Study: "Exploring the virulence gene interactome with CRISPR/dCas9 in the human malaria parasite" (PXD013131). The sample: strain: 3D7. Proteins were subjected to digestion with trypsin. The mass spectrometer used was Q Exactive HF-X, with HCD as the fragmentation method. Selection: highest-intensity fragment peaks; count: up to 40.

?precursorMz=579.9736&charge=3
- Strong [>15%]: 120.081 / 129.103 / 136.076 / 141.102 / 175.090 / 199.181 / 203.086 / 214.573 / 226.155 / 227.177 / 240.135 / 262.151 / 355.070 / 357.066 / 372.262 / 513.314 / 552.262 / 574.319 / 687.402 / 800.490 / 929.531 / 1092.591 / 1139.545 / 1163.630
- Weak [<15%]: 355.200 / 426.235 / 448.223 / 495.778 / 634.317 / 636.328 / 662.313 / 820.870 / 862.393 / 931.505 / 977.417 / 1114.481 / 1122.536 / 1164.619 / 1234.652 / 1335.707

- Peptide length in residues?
  A total of 16 residues.

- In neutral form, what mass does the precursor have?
  Using (m/z − 1.00728) × 3, the mass is 1736.899 Da.

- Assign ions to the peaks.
  372.262 y3 +PKK, 574.319 y5 +SD, 687.402 y6 +L, 800.490 y7 +L, 929.531 y8 +E, 1092.591 y9 +Y, 1163.630 y10 +A, 1234.652 y11 +A, 1335.707 y12 +T, 203.086 b2 +MA, 1164.619 b11, 129.103 y1-H2O, 175.090 a2, 136.076 imm. Y

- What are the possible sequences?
  MASITAAYELLSDPKK [99%]